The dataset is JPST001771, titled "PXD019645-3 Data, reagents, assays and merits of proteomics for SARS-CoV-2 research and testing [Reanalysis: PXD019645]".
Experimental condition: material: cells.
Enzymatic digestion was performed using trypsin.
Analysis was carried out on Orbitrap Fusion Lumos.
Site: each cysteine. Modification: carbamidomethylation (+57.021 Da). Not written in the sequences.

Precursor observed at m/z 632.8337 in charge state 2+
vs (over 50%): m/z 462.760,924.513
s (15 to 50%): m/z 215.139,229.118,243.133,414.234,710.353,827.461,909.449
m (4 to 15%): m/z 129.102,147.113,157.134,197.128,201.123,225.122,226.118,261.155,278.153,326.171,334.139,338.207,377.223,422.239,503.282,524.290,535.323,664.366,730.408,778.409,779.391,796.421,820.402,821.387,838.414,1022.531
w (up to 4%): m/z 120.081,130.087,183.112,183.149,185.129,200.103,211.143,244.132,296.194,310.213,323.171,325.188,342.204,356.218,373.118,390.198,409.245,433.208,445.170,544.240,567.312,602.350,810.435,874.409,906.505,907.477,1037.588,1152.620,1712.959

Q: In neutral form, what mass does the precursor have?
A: That works out to 1263.653 Da: (m/z − 1.00728) × 2.

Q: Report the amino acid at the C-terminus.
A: K = lysine.

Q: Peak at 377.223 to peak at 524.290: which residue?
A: Delta = 147.067; match: phenylalanine (F) (residue mass 147.068).

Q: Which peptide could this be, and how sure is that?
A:
  ELIAQGEFVMK, 99%

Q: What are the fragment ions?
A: 120.081: imm F, 129.102: y1-H2O, 130.087: y1-NH3, 147.113: y1, 215.139: a2, 225.122: b2-H2O, 243.133: b2, 278.153: y2, 334.139: internal GEF, 338.207: b3-H2O, 356.218: b3, 377.223: y3, 409.245: b4-H2O, 433.208: internal GEFV, 524.290: y4, 710.353: y6, 820.402: y7-H2O, 821.387: y7-NH3, 838.414: y7, 909.449: y8, 1022.531: y9

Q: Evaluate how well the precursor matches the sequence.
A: The calculated m/z comes out at 632.8339, for an error of -0.4 ppm.